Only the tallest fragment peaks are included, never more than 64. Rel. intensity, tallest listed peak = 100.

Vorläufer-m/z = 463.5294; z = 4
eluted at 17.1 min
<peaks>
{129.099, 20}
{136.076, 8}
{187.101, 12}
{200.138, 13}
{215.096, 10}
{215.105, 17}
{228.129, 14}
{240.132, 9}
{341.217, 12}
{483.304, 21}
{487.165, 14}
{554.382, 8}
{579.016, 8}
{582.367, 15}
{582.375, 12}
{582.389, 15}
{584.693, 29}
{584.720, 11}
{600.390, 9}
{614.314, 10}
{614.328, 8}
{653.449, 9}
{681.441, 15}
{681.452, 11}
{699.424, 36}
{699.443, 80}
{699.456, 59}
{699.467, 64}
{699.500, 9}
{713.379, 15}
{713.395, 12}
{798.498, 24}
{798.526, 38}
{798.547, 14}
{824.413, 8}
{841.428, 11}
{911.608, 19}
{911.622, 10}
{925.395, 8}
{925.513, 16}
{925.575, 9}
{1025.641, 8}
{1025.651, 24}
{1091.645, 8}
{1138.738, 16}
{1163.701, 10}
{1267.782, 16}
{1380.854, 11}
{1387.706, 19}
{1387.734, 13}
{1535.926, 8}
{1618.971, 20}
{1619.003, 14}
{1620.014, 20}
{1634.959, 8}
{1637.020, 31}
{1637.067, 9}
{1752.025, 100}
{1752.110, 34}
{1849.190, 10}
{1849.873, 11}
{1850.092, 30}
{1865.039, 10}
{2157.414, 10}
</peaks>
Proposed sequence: VDQKLELNIVPRTKVV
How sure: confident, 99%
Formula: C83H147N23O24
Error: -5.6 ppm
Explained intensity: 40%
Cleavages seen: 10 of 15
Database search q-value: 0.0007
Precursor neutral mass: 1850.088 Da
Explained peaks: y15 at 1752.03, y6 at 699.46, y7 at 798.53, y14 at 1637.02, y15+++ at 584.69, y9 at 1025.65, PRTK internal at 483.30, y14-NH3 at 1620.01, y8 at 911.61, b2 at 215.11, y10 at 1138.74, y11 at 1267.78, b6 at 713.38, y6-H2O at 681.44, y14-H2O at 1619.00, LNI internal at 341.22, PRTKV internal at 582.38, y12 at 1380.85, b14 at 1634.96

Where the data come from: Sample origin: Homo sapiens. Sample details: run type: fraction series; strain: IHW09060; material: HLA-homozygous B lymphoblastoid cells; medium: RPMI with 15% fetal bovine serum and sodium pyruvate; extract: HLA-DQ-bound peptides (SPVL3 antibody affinity eluate); fraction: RP-HPLC fraction 21. Enzyme field: none; sample not digested. Instrument used: TripleTOF 5600.